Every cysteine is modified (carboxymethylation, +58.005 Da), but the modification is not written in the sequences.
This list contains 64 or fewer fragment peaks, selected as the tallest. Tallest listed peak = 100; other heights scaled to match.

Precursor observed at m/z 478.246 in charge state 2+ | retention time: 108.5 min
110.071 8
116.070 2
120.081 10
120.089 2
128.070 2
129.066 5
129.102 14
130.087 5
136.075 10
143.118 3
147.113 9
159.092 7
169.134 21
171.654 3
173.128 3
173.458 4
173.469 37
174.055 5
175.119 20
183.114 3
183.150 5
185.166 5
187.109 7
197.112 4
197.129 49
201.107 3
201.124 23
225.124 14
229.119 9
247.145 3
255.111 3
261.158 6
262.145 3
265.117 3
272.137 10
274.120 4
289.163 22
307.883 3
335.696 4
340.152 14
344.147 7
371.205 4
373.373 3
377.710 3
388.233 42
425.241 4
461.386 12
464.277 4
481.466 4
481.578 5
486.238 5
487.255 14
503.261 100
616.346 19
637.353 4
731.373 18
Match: (-17.03)-QIDLDVNR (very strong, 99%)
PTMs: cyclisation to pyroglutamate on the N-terminus; Theoretical neutral mass: 954.4771 Da; Explained intensity: 58%; Bonds covered: 6 of 7; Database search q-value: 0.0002; Protein: USP6 N-terminal-like protein (USP6NL, Q92738); Residues the ladder does not order: Q1-I2
Assigned peaks: y1 (175.12); y2 (289.16); y3 (388.23); y4 (503.26); y5 (616.35); y6 (731.37); b2 (225.12); b3 (340.15); y2-NH3 (272.14); y3-NH3 (371.21); y4-NH3 (486.24); a2 (197.13); internal ID-CO (201.12); internal ID (229.12); internal DLD (344.15)

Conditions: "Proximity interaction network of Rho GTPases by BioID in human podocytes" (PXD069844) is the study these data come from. Species of origin: Homo sapiens. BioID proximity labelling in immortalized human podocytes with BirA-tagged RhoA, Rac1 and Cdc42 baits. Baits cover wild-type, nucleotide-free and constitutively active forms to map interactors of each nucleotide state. Sample conditions: material: immortalized podocytes, streptavidin pulldown; treatment: BioID bait Rac1; genotype: wild type. The proteins were cleaved with trypsin. Measured on Orbitrap Fusion.